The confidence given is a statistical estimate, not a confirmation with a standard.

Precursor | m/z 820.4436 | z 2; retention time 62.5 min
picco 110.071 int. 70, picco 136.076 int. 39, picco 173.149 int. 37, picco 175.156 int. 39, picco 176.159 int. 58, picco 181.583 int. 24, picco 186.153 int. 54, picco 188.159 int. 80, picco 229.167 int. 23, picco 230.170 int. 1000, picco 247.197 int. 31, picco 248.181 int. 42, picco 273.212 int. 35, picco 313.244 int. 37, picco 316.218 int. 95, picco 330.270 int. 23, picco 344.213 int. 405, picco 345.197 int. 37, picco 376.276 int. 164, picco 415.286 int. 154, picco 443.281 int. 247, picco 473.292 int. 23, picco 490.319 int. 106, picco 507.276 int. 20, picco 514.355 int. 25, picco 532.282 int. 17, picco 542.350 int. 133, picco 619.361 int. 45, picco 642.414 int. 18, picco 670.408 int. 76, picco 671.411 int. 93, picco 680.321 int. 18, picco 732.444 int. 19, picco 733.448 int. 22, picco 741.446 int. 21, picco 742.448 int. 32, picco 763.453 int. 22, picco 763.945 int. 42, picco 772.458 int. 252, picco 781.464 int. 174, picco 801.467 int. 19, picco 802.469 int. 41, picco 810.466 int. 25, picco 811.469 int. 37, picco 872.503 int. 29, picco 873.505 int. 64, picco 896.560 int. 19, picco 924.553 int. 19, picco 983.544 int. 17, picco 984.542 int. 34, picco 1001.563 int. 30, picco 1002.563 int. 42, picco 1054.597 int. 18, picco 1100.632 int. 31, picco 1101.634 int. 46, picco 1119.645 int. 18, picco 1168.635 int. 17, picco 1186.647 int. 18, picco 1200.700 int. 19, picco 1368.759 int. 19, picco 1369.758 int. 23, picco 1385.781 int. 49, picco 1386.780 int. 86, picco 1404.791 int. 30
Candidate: [TMT6plex]-NVVQAS[Phospho]IENK[TMT6plex]
Confidence in the match: almost certain
Calculated mass: 1638.8748 Da
Matched intensity: 57%
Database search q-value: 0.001
Precursor neutral mass: 1638.873 Da
Peak assignments: 230.170 -> tag ion, 316.218 -> a1, 344.213 -> b1, 376.276 -> y1, 415.286 -> a2, 443.281 -> b2, 473.292 -> y2-NH3, 490.319 -> y2, 514.355 -> a3, 542.350 -> b3, 619.361 -> y3, 642.414 -> a4, 670.408 -> b4, 732.444 -> y4, 741.446 -> b5, 801.467 -> y5-H3PO4, 810.466 -> b6-H3PO4, 872.503 -> y6-H3PO4

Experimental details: Derived from Plasmodium falciparum 3D7. Experimental condition: strain: 3D7 DiCre PP7-HA:loxP; material: schizonts (saponin-lysed parasite pellet); medium: RPMI 1640 with Albumax II in human erythrocytes; extract: SMOAC phosphopeptide enrichment, basic reversed-phase fractionation; tmt channels: vehicle (DMSO) vs rapamycin-induced PP7 disruption, 5 each; fraction: fraction 4. The protease here was trypsin. Instrument: Orbitrap Eclipse (fragmentation by HCD).